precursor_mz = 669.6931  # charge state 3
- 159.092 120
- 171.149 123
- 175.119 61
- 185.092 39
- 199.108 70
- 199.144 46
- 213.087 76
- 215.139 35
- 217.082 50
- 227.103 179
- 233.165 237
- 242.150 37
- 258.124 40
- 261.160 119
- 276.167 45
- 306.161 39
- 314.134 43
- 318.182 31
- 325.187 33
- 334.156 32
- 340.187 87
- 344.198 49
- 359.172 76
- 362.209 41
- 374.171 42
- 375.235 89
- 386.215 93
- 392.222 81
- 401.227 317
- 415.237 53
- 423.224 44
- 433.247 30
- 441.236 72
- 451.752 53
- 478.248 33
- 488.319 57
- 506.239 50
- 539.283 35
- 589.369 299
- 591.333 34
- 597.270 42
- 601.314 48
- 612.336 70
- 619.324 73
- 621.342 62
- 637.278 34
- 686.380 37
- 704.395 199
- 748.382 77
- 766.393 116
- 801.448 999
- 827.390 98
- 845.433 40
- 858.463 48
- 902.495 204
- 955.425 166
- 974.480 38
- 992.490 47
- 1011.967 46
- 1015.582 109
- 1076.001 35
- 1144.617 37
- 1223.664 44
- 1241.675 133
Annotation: imm. W = 159.092, y1 = 175.119, internal PD-CO = 185.092, internal TP = 199.108, internal PD = 213.087, internal LT = 215.139, internal DT = 217.082, internal PE = 227.103, a2 = 233.165, internal AW = 258.124, b2 = 261.160, y2 = 276.167, internal WF-CO = 306.161, internal TPD = 314.134, internal WF = 334.156, internal PEL = 340.187, b3-H2O = 344.198, internal TAW = 359.172, b3 = 362.209, internal FPE = 374.171, y3 = 375.235, y7-H2O++ = 392.222, y7++ = 401.227, b4-H2O = 415.237, b4 = 433.247, internal PELT = 441.236, y8++ = 451.752, y4 = 488.319, internal FTAW = 506.239, y5 = 589.369, a5 = 591.333, b5-H2O = 601.314, y11-H2O++ = 612.336, b5 = 619.324, y11++ = 621.342, y6-H2O = 686.380, y6 = 704.395, b6-H2O = 748.382, b6 = 766.393, y7 = 801.448, b7-H2O = 845.433, y8 = 902.495, b8-H2O = 974.480, b8 = 992.490, y9 = 1015.582, y10 = 1144.617, y11-H2O = 1223.664, y11 = 1241.675
Proposed sequence: LFTAWFPELTPDTLVTR (prob. 0.99)
Mods: none | Theoretical neutral mass: 2006.0513 Da | Bond coverage: 15 of 16 | Protein's organism: Photorhabdus laumondii | Observed mass: 2006.057 Da | Order not fixed by the main ion series: L1-F2

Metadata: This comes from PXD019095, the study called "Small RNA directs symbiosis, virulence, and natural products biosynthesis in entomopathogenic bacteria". Sample source (organism): Photorhabdus laumondii. The peptides result from digestion with trypsin. The peptides were measured on Q Exactive.